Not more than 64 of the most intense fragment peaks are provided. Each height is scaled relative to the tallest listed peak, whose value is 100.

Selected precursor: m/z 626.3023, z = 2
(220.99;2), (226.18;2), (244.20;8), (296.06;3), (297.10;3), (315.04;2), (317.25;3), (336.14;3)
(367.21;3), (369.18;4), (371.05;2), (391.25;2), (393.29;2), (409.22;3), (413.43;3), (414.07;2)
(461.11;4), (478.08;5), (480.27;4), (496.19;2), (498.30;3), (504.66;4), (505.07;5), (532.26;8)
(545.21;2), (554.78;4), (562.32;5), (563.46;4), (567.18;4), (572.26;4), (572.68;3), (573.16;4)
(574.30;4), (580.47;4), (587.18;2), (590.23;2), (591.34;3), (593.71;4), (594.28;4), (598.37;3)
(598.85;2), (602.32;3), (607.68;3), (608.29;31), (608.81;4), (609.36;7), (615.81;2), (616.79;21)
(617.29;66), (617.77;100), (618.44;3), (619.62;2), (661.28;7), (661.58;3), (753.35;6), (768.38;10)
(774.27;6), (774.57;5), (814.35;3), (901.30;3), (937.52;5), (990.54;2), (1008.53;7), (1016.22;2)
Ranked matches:
#1 QDAYLEC(+57.02)KPK | high, 99%
Mods: carbamidomethylation on C7 | Precursor mass error: -5.2 ppm | Protein match: Uncharacterized protein (AB1Y20_012493, A0AB34IJ04) | Order not shown by the fragments: Q1-A3, C7-K10
What each peak is: 617.29 precursor-H2O++ | 244.20 y2 or b2 | 532.26 y4 | 661.28 y5 | 774.57 y6 | 937.52 y7 | 478.08 b4 | 574.30 b5-NH3 | 461.11 b4-NH3 | 591.34 b5 | 315.04 b3

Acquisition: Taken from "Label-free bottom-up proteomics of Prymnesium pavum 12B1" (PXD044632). Sample source (organism): Prymnesium parvum. Conditions of this sample: strain: 12B1; material: lyophilized cell pellet; extract: tryptic peptides (urea/SDS lysate). Peptides were produced with trypsin as the protease. The instrument in this experiment was Orbitrap Fusion; ions were fragmented by CID. Expect fragment mass errors of up to 0.5 m/z.